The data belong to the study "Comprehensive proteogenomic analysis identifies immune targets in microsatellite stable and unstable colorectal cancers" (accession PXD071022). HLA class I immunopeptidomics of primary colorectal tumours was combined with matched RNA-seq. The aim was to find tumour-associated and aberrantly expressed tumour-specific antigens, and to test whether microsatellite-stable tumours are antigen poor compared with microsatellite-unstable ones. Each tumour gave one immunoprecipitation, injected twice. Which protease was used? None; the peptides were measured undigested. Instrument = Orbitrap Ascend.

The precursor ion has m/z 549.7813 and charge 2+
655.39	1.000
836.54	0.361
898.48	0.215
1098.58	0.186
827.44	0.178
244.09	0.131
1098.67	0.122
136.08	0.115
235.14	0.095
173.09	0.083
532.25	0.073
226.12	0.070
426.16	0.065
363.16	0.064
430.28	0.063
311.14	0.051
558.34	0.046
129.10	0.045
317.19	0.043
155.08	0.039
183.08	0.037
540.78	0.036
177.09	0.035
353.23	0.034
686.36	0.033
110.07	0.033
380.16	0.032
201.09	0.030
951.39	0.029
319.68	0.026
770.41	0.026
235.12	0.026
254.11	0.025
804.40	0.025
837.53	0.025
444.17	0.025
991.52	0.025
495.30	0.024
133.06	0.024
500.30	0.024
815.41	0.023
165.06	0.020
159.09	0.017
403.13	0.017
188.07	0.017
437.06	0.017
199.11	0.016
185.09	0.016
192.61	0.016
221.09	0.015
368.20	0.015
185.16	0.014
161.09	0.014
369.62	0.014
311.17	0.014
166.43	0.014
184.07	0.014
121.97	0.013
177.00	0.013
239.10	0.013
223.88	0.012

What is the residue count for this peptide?
11 residues long.

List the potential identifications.
* EAAGDPQLRAA	0.99

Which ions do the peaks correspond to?
y2 = 161.09, a2 = 173.09, b2-H2O = 183.08, b2 = 201.09, internal PQ = 226.12, internal AGD = 244.09, b3-H2O = 254.11, b4-H2O = 311.14, y3 = 317.19, y6-NH3++ = 319.68, b5-H2O = 426.16, y4 = 430.28, b5 = 444.17, internal PQLR = 495.30, parent-H2O++ = 540.78, y5 = 558.34, y6 = 655.39, y7 = 770.41, y8 = 827.44, y9 = 898.48